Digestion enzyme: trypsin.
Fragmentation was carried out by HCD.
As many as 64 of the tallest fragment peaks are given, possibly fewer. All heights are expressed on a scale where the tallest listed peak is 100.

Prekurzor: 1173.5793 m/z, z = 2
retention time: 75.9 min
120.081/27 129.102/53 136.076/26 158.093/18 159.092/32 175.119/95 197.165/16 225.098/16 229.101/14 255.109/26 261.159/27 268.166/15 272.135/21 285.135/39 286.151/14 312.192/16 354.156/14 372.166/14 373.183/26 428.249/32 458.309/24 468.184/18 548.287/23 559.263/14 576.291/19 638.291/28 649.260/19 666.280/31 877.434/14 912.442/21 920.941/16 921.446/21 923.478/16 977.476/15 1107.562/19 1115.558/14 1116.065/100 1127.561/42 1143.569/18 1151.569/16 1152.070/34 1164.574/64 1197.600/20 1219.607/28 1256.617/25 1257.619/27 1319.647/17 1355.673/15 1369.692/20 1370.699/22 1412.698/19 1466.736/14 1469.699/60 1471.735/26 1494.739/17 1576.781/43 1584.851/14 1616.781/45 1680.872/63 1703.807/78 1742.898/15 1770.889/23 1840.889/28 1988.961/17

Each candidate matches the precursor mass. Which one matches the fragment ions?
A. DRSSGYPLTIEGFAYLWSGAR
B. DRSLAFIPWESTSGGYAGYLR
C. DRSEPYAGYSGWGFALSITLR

DRSSGYPLTIEGFAYLWSGAR, choice A. Matched b and y ions by option: 14 for A, 3 for B and 3 for C.

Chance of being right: 0.99
Annotation:
| m/z | ion |
|---|---|
| 120.081 | immonium F |
| 136.076 | immonium Y |
| 158.093 | y1-NH3 |
| 159.092 | immonium W |
| 175.119 | y1 |
| 255.109 | b2-NH3 |
| 272.135 | b2 |
| 286.151 | y3-NH3 |
| 312.192 | int(PLT) |
| 373.183 | y4-NH3 |
| 559.263 | y5-NH3 |
| 576.291 | y5 |
| 638.291 | a6 |
| 649.260 | b6-NH3 |
| 666.280 | b6 |
| 877.434 | b16-NH3++ |
| 923.478 | y8 |
| 977.476 | b9 |
| 1107.562 | y20-NH3++ |
| 1116.065 | y20++ |
| 1127.561 | y10 |
| 1164.574 | prec-H2O++ |
| 1219.607 | b11 |
| 1256.617 | y11 |
| 1257.619 | y11 M+1 |
| 1369.692 | y12 |
| 1370.699 | y12 M+1 |
| 1466.736 | a14 |
| 1494.739 | b14 |
| 1680.872 | y15 |
| 1770.889 | b16 |